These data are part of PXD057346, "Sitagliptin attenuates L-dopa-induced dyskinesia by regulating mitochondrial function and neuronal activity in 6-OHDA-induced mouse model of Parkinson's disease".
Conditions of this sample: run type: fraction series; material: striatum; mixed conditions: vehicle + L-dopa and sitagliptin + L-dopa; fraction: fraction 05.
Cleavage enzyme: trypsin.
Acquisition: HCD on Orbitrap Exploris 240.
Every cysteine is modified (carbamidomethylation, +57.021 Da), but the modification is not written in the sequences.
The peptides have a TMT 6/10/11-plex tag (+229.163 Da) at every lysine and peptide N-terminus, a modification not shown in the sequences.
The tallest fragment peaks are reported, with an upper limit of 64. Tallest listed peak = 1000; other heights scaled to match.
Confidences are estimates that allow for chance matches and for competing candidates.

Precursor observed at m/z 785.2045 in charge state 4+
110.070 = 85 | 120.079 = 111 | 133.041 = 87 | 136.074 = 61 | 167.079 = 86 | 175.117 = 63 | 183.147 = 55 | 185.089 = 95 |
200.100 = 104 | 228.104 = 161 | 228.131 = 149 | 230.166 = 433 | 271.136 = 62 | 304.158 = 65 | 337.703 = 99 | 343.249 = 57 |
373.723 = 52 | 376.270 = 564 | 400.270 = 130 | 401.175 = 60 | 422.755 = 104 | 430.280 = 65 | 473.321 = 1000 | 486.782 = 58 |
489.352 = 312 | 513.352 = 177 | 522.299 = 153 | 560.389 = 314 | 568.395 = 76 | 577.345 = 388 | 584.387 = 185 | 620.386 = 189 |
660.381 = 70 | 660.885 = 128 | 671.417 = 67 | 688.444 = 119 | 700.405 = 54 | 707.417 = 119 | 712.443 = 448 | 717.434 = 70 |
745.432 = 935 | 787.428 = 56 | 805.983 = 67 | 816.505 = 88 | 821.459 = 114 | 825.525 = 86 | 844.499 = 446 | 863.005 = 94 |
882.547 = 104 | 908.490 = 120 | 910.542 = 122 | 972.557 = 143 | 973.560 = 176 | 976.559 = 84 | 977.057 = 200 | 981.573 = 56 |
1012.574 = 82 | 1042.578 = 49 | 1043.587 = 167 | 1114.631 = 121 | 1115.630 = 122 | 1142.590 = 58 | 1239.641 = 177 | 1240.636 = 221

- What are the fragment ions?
  376.270 y1 +K | 489.352 y2 +I | 560.389 y3 +A | 688.444 y4 +Q | 400.270 b2 +AV | 513.352 b3 +L | 584.387 b4 +A | 712.443 b5 +Q | 825.525 b6 +L | 882.547 b7 +G | 1042.578 b8 +C | 976.559 b14 2+ | 671.417 y4-NH3 | 271.136 int AQA | 568.395 int PIK | 700.405 int KNLD | 910.542 int PIKNLD | 133.041 immonium C(cam) | 230.166 tag ion

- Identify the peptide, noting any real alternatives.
  AVLAQLGCPIKNLDALENAQAIK, probability 99%

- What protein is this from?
  NLR family member X1 (Nlrx1, Q3TL44), residues 637 to 659.